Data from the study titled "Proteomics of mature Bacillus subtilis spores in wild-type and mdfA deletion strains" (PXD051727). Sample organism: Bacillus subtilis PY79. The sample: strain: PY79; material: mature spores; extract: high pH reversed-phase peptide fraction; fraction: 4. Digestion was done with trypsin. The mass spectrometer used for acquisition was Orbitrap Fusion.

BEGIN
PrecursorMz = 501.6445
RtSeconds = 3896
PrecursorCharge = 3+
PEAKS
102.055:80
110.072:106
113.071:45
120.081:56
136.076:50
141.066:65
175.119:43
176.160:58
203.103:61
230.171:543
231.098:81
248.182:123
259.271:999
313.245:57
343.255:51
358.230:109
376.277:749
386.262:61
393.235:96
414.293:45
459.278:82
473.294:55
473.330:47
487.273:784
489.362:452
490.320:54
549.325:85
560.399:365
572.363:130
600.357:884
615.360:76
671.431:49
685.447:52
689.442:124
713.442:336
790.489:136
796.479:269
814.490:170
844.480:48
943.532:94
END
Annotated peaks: 376.28 [y1] | 489.36 [y2] | 560.40 [y3] | 689.44 [y4] | 790.49 [y5] | 358.23 [b1] | 487.27 [b2] | 600.36 [b3] | 713.44 [b4] | 814.49 [b5] | 943.53 [b6] | 671.43 [y4-H2O] | 796.48 [b5-H2O] | 459.28 [a2] | 572.36 [a3] | 685.45 [a4] | 203.10 [internal TE-CO] | 231.10 [internal TE] | 102.06 [E immonium] | 230.17 [intact tag]
Candidate: [+229.1629]-QELITEALK[+229.1629] - 99%
Bond coverage: 8 of 8
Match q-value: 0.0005
Order not fixed by the main ion series: none